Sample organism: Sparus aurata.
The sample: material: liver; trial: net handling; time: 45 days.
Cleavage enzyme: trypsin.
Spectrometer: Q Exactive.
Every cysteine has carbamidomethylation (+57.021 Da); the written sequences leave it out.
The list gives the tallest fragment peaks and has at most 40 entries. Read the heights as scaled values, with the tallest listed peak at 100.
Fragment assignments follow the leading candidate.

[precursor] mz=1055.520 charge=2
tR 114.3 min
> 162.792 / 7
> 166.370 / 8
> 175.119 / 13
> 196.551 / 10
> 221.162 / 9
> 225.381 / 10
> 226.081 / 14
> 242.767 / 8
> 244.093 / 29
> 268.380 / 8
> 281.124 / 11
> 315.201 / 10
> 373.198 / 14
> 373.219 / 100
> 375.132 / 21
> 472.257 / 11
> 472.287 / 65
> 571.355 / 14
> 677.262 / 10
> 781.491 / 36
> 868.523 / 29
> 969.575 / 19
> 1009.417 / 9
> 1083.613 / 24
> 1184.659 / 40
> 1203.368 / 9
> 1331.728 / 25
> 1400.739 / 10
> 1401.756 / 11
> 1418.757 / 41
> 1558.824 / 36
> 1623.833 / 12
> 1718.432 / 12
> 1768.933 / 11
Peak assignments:
175.119	y1 +R
373.219	y3 +PT
472.287	y4 +V
571.355	y5 +V
781.491	y7 +PL
868.523	y8 +S
969.575	y9 +T
1083.613	y10 +N
1184.659	y11 +T
1331.728	y12 +F
1418.757	y13 +S
244.093	b2 +EN
375.132	b3 +M
1400.739	y13-H2O
1558.824	y15-CH4SO
226.081	b2-H2O
1009.417	b9-H2O
Proposed peptide: ENMIGM[+15.9949]SFTNTSPLVVPTR
Chance of being right: 0.99
Modifications: oxidation on M6
Molecular formula: C90H148N24O30S2
Calculated mass: 2109.0235 Da
Explained intensity: 76%
Bond coverage: 13 of 18
Residues whose order the peaks leave open: E1-N2, I4-M6, P13-L14, P17-T18